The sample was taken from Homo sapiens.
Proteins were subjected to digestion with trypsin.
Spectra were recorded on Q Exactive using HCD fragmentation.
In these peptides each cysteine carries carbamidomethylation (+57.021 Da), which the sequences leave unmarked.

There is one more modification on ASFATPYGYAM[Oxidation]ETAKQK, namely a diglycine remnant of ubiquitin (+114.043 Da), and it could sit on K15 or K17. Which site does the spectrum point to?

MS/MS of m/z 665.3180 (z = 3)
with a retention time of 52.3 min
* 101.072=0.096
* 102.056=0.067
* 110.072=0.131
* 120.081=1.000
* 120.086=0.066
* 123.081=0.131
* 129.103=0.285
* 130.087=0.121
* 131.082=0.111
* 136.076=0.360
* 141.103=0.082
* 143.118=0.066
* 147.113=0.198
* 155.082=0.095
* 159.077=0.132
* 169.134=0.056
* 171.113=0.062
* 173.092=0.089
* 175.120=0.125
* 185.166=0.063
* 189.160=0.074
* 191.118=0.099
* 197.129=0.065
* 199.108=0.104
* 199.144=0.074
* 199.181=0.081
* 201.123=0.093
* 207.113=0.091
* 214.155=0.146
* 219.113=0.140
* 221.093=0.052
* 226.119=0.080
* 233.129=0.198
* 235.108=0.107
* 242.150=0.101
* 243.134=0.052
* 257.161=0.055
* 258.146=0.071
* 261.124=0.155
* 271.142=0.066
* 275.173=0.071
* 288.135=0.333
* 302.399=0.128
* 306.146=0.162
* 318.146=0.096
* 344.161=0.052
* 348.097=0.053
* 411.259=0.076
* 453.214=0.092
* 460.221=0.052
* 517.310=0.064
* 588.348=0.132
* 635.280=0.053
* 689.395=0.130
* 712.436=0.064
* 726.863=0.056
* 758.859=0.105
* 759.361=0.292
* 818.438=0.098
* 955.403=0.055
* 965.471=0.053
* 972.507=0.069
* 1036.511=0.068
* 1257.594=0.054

For y1 at 147.113 and y2 at 275.173, K15 gives a match and placement on K17 gives none. K15 bears the modification, and the peptide is ASFATPYGYAM[Oxidation]ETAK[GG]QK.

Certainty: confident
Assignments: 120.08 F immonium | 136.08 Y immonium | 288.14 b3-H2O | 129.10 y1-H2O | 147.11 y1 | 233.13 internal PY-CO | 306.15 b3 | 261.12 internal PY | 219.11 internal FA | 159.08 b2 | 588.35 y4 | 689.40 y5 | 130.09 y1-NH3 | 131.08 a2 | 235.11 internal SF | 758.86 y12++ | 199.11 internal TP | 191.12 internal FA-CO | 818.44 y6 | 101.07 Q immonium | 318.15 internal PYG | 155.08 internal AT-H2O | 207.11 internal SF-CO | 173.09 internal AT | 258.15 y2-NH3 | 275.17 y2 | 972.51 y8-CH4SO | 1036.51 y8 | 102.06 E immonium | 517.31 y3 | 171.11 internal TP-CO | 726.86 y12-CH4SO++ | 257.16 y2-H2O | 965.47 y7 | 221.09 internal YG | 460.22 b5-H2O